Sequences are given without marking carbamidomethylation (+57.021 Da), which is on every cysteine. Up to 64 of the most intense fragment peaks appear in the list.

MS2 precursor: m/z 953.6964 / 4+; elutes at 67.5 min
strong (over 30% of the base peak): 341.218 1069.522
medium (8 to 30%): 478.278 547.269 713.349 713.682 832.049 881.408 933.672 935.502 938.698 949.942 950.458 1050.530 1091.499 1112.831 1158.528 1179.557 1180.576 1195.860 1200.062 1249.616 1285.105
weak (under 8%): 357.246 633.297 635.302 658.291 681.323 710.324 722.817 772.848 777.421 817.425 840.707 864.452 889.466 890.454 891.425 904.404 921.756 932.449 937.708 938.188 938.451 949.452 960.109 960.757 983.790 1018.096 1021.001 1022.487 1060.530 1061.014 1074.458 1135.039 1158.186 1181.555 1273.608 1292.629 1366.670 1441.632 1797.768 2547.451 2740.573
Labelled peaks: 341.218: y3 +PPK, 478.278: y4 +H, 777.421: y7 +GEI, 864.452: y8 +S, 935.502: y9 +A, 1050.530: y10 +D, 1179.557: y11 +E, 1292.629: y12 +L, 1021.001: y20²⁺, 1069.522: y21²⁺ +P, 713.349: y21³⁺, 1135.039: y22²⁺ +M, 635.302: b5, 881.408: b7 +M[+15.9949]V, 658.291: b11²⁺, 1091.499: b19²⁺, 840.707: b23³⁺, 1074.458: b30³⁺, 1060.530: y21-H2O²⁺, 1061.014: y21-NH3²⁺, 949.452: parent-NH3⁴⁺, 713.682: y21³⁺ M+1
Putative peptide: VKDEYM[+15.9949]VAEYAVEMPHSSVGGSHLEDASGEIHPPK (very likely, 90%)
PTMs: oxidation on M6
Calculated monoisotopic mass: 3810.7505 Da
Protein match: Zinc finger protein 148 (ZNF148, Q9UQR1)
Protein positions: 355-389
Organism: Homo sapiens
Order not fixed by the main ion series: V1-Y5, M6-V7, A8-A11, V12-E13, H16-V19, G20-H23, G29-E30, P33-K35

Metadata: Organism of origin: Homo sapiens. The sample: method: label-free. Enzymatic digestion was performed using trypsin. The experiment used HCD for fragmentation.